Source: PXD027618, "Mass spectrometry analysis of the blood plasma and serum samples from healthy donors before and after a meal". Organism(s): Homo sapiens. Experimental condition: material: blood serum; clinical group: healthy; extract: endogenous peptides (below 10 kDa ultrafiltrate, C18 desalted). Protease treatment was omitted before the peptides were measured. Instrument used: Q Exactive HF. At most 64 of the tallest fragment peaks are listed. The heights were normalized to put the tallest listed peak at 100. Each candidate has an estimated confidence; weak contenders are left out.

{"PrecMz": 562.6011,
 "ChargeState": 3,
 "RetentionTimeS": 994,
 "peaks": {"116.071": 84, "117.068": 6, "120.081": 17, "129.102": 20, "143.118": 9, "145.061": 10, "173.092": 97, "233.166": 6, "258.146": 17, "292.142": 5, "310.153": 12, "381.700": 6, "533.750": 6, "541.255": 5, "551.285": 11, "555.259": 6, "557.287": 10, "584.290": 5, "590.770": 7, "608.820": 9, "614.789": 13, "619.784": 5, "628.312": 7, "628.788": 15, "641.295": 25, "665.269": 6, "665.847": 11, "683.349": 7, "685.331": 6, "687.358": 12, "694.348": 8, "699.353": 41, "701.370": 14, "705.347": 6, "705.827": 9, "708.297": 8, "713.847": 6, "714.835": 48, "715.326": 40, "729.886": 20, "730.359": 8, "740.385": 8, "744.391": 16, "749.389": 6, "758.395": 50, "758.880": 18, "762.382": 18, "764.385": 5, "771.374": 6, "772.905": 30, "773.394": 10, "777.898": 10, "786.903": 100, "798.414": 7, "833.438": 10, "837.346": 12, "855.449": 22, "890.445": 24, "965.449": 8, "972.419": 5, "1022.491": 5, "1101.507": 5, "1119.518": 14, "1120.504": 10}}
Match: SGIFTNTKESSSHHPG 99%
PTMs: none
Formula: C71H108N22O26
Theoretical neutral mass: 1684.7805 Da
Precursor mass error: +0.6 ppm
From protein: Fibrinogen alpha chain (FGA, P02671)
Observed mass: 1684.781 Da
Stretches of unproven order: S1-G2, S10-H13, P15-G16
What each peak is: 173.092 = y2 | 310.153 = y3 | 708.297 = y7 | 837.346 = y8 | 965.449 = y9 | 533.750 = y10++ | 590.770 = y11++ | 641.295 = y12++ | 714.835 = y13++ | 771.374 = y14++ | 145.061 = b2 | 258.146 = b3 | 292.142 = y3-H2O | 705.827 = y13-H2O++ | 762.382 = y14-H2O++ | 117.068 = a2 | 120.081 = imm(F) | 715.326 = y13++ iso1